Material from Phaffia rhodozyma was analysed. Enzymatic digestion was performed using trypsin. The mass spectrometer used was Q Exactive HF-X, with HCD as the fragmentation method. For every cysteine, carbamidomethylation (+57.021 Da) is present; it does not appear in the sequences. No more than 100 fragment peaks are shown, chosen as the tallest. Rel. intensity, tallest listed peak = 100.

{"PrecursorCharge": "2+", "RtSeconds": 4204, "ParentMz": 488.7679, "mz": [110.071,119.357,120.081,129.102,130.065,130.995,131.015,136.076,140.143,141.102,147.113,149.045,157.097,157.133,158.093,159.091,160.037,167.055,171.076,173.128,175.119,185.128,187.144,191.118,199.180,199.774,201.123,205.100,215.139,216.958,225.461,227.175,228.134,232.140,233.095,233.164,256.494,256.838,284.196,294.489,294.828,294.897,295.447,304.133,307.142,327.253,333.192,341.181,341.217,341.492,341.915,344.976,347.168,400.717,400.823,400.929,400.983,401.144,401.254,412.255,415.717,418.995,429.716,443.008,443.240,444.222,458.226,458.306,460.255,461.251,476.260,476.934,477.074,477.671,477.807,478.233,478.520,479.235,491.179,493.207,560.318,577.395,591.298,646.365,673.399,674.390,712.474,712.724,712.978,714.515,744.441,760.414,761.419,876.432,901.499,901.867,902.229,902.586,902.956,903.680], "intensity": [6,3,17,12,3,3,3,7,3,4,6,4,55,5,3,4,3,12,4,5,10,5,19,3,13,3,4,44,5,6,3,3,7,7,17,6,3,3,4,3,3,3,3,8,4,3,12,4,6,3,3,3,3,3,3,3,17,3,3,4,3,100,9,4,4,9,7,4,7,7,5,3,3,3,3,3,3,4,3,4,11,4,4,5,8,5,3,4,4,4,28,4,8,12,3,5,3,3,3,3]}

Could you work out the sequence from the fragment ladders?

The precursor m/z of 488.7679 at charge 2+ translates to a neutral mass of 975.521 Da.

Start at 19.018 (water plus a proton) and follow the y series from the C-terminus:
y1 147.113: +128.095 = K
y2 333.192: +186.079 = W
y3 461.251: +128.059 = Q
y4 560.318: +99.067 = V
y5 673.399: +113.081 = L/I
y6 744.441: +71.042 = A
From the final y ion to the full peptide (MH+): 232.09 = perhaps M + T (order unknown)

b ladder (N-terminus first), start = proton (1.007):
b2 233.095: +232.088 = perhaps M + T (order unknown)
b3 304.133: +71.038 = A

Sequence with mass gaps: <232.088>ALVQWK. Any L could be I.

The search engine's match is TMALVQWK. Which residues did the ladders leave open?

The gap of 232.088 is TM, calculated 232.088.
Calculated mass 975.521 Da; observed 975.521 Da.

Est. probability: 99%
Assignments: 147.113 = y1, 333.192 = y2, 461.251 = y3, 560.318 = y4, 673.399 = y5, 744.441 = y6, 233.095 = b2, 304.133 = b3, 129.102 = y1-18, 443.240 = y3-18, 444.222 = y3-17, 205.100 = a2, 284.196 = ALV internal, 341.217 = LVQ internal, 412.255 = ALVQ internal, 159.091 = immonium W